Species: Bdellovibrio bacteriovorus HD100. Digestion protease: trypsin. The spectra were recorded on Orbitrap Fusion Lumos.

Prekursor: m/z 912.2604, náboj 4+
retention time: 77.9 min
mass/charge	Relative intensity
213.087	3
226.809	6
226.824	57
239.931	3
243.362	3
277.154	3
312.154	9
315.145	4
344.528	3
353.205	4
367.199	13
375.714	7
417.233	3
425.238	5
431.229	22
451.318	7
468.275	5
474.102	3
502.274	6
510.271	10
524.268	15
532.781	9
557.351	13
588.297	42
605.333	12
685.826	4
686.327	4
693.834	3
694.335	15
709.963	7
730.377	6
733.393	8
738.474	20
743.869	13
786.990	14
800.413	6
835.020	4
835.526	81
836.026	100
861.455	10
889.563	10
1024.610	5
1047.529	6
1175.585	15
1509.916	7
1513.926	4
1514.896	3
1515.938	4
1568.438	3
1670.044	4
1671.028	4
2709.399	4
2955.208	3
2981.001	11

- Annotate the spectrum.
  {"213.087": "internal PD", "277.154": "internal LY", "312.154": "internal PDV", "315.145": "internal QW", "367.199": "b3++", "425.238": "internal PDVL", "431.229": "b4++", "451.318": "y1+", "468.275": "b1+", "524.268": "b5++", "557.351": "y10+++", "588.297": "b6++", "605.333": "b2+", "685.826": "b8-NH3++", "686.327": "b8-NH3++ isotope", "694.335": "b8++", "709.963": "y7++", "733.393": "b3+", "738.474": "y8++", "743.869": "b9++", "800.413": "b10++", "835.526": "y10++", "836.026": "y10++ isotope", "861.455": "b4+", "889.563": "y5+", "1047.529": "b5+", "1175.585": "b6+", "1670.044": "y10+"}

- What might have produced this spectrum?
  (tmtpro)-YHQQWQPDVLYVDPPGPK(tmtpro)PEVLK(tmtpro) (confident)